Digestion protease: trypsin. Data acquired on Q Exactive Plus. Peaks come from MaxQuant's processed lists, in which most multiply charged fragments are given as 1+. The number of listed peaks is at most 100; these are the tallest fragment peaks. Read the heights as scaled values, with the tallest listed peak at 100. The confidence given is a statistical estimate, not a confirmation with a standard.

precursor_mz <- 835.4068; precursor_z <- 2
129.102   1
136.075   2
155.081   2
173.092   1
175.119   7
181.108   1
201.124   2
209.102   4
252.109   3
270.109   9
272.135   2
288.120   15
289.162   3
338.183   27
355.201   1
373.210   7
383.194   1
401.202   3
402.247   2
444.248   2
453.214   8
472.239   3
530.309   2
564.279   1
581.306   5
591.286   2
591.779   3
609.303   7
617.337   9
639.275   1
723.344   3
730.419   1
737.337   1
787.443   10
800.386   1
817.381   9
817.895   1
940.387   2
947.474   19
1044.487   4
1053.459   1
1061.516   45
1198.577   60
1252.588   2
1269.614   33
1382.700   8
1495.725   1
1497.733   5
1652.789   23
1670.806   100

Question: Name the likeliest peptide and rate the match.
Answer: ATDIAHNC[+57.0215]GLSQINR - 99%

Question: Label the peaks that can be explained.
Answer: 175.119 y1; 289.162 y2; 402.247 y3; 530.309 y4; 617.337 y5; 730.419 y6; 787.443 y7; 947.474 y8; 1061.516 y9; 1198.577 y10; 1269.614 y11; 1382.700 y12; 1497.733 y13; 173.092 b2; 288.120 b3; 401.202 b4; 472.239 b5; 609.303 b6; 723.344 b7; 940.387 b9; 272.135 y2-NH3; 1044.487 y9-NH3; 1252.588 y11-NH3; 155.081 b2-H2O; 270.109 b3-H2O; 383.194 b4-H2O; 591.286 b6-H2O; 373.210 a4; 444.248 a5; 581.306 a6; 181.108 internal-AH-CO; 201.124 internal-LS; 209.102 internal-AH; 252.109 internal-HN

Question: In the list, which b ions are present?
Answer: b2, b3, b4, b5, b6, b7 and b9.

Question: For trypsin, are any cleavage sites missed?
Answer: No, none.

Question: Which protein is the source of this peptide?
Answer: Phosphoribosylformylglycinamidine synthase (purL, A0A330GIM3), residues 91 to 105.